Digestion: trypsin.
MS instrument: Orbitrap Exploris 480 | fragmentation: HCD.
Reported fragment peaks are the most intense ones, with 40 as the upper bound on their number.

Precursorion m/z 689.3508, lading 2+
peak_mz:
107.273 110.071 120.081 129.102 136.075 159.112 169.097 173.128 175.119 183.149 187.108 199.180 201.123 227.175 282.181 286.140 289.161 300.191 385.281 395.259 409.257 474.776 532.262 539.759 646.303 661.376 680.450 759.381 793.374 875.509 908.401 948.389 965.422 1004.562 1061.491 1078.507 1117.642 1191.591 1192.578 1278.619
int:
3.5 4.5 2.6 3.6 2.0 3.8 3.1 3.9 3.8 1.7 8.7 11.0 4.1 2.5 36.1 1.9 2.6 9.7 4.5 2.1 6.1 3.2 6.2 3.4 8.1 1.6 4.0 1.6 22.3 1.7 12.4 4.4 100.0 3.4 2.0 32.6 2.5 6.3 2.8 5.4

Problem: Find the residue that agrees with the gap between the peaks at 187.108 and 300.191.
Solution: The spacing of 113.083 matches leucine or isoleucine (L/I), whose residue mass is 113.084.

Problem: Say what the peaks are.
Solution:
* 175.119 = y1 +R
* 289.161 = y2 +N
* 532.262 = y4 +GW
* 646.303 = y5 +N
* 793.374 = y6 +F
* 908.401 = y7 +D
* 965.422 = y8 +G
* 1078.507 = y9 +I
* 539.759 = y9++
* 1191.591 = y10 +L
* 1278.619 = y11 +S
* 187.108 = b2 +VS
* 300.191 = b3 +L
* 948.389 = y8-NH3
* 169.097 = b2-H2O
* 282.181 = b3-H2O
* 159.112 = a2
* 173.128 = int. SL-CO
* 199.180 = int. LI-CO
* 201.123 = int. SL
* 227.175 = int. LI
* 286.140 = int. IGD
* 120.081 = F immonium

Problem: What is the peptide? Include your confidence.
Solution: VSLIGDFNGWNR
Probability correct: 99%
Probably co-isolated: TIRIPVHMIETINKLMR/3 at m/z 689.07, with y5 661.376, b6 680.450, y7 875.509, y8 1004.562, y9 1117.642